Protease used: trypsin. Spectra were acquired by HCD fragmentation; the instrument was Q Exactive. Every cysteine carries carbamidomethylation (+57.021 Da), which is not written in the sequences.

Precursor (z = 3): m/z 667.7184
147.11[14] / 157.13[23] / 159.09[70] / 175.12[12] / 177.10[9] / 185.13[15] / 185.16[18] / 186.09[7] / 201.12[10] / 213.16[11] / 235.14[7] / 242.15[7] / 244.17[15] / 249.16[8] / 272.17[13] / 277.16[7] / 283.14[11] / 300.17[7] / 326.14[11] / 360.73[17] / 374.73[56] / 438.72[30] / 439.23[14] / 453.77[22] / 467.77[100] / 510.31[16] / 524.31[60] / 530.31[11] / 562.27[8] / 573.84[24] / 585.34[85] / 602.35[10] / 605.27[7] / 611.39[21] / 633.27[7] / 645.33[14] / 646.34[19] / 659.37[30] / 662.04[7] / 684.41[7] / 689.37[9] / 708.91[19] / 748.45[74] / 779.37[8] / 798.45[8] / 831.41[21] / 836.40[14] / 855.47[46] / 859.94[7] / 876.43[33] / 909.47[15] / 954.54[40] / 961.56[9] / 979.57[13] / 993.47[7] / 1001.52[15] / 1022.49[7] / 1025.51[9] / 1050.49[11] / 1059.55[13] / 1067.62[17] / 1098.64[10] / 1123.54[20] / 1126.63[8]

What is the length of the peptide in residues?
Residue count: 18.

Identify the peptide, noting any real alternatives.
LREVLHWLVGNVPGGNIK - 99%

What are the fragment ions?
467.77 b7++, 585.34 y6, 748.45 b6, 159.09 W immonium, 524.31 b8++, 374.73 b6++, 855.47 y9, 954.54 y10, 659.37 b11++, 573.84 b9++, 611.39 b5, 708.91 b12++, 185.16 int VL-CO, 1067.62 y11, 147.11 y1, 272.17 int WL-CO, 213.16 int VL, 326.14 int PGGN, 602.35 b10++, 798.45 y8, 662.04 parent-NH3+++, 300.17 int WL

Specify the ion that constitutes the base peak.
At m/z 467.77: b7++, corresponding to the first 7 residues (LREVLHW), charge 2+.